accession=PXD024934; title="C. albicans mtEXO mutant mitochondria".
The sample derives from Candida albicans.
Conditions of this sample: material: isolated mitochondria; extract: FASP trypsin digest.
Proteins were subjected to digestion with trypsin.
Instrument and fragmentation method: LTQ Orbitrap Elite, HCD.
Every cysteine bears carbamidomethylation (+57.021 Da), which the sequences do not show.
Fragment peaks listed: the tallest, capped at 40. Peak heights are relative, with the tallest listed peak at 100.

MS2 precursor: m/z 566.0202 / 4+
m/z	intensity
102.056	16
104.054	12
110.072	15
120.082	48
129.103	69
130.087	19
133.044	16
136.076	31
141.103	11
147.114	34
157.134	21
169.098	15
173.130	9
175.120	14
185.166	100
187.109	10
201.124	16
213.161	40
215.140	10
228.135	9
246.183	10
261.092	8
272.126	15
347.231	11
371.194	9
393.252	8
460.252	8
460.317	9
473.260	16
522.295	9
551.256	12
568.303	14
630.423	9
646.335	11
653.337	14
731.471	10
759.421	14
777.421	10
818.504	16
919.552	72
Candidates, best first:
#1 FKDVAGCDESKEEIMEFVK (prob. 90%)
PTMs: only the fixed ones; Elemental formula: C98H153N23O34S2; Monoisotopic mass: 2260.0392 Da; Mass error: +5.5 ppm; Explained intensity: 32%; Bonds covered: 5 of 18; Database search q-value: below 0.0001; Taxon: Candida albicans; Precursor neutral mass: 2260.052 Da
Ion assignments: 102.056 (Imm-E) | 104.054 (Imm-M) | 120.082 (Imm-F) | 129.103 (y1-18) | 130.087 (y1-17) | 133.044 (Imm-C(cam)) | 147.114 (y1) | 246.183 (y2) | 393.252 (y3) | 522.295 (y4) | 653.337 (y5)
Probable second peptide in the scan: IVTSTGILSLK (2+), giving 213.161 (b2) | 347.231 (y3) | 460.317 (y4) | 630.423 (y6) | 731.471 (y7) | 818.504 (y8) | 919.552 (y9)